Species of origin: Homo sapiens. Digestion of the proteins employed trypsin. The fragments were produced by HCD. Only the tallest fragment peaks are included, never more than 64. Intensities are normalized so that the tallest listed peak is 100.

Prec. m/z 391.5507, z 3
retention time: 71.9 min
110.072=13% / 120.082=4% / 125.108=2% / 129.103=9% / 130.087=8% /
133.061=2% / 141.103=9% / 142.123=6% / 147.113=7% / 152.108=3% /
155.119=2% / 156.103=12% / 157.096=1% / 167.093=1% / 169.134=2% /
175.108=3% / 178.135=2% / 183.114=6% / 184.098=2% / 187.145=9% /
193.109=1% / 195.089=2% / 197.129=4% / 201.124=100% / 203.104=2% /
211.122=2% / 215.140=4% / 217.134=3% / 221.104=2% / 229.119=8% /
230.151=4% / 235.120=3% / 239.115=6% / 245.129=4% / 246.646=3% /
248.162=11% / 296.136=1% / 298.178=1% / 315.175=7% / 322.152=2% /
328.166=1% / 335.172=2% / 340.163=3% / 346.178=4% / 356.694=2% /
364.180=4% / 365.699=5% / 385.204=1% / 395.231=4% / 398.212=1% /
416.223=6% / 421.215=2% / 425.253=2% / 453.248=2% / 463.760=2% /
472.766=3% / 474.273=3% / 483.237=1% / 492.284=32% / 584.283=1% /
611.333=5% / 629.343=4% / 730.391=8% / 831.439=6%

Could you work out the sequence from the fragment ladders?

In neutral form, the 3+ precursor at m/z 391.5507 has a mass of 1171.630 Da.

The y-ion series, read from the C-terminus, with a start of 19.018 (water plus a proton):
y1 147.113: +128.095 = K
y2 248.162: +101.049 = T
y3 395.231: +147.069 = F
y4 492.284: +97.053 = P
y5 629.343: +137.059 = H
y6 730.391: +101.048 = T
y7 831.439: +101.048 = T
From the last y ion to the intact peptide (MH+): 341.20 = a stretch of undetermined residues

What the steps support is [341.20 Da]TTHPFTK; they leave the rest open.

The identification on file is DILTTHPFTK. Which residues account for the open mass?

341.20: DIL, 341.195 by calculation
The peptide's calculated mass is 1171.624 Da.

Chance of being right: 0.99
Fragment annotation:
110.072: immonium H
120.082: immonium F
129.103: y1-H2O
130.087: y1-NH3
147.113: y1
175.108: int TT-CO
187.145: int LT-CO
197.129: int LT-H2O
201.124: a2
203.104: int TT
211.122: int TH-CO
215.140: int LT
217.134: int PF-CO
221.104: int TH-H2O
229.119: b2
230.151: y2-H2O
235.120: int HP
239.115: int TH
245.129: int PF
246.646: y4^2
248.162: y2
315.175: y5^2
322.152: int TTH-H2O
328.166: int PFT-H2O
340.163: int TTH
346.178: int PFT
356.694: y6-H2O^2
365.699: y6^2
395.231: y3
416.223: y7^2
453.248: int LTTH
463.760: y8-H2O^2
472.766: y8^2
474.273: y4-H2O
483.237: int THPF
492.284: y4
611.333: y5-H2O
629.343: y5
730.391: y6
831.439: y7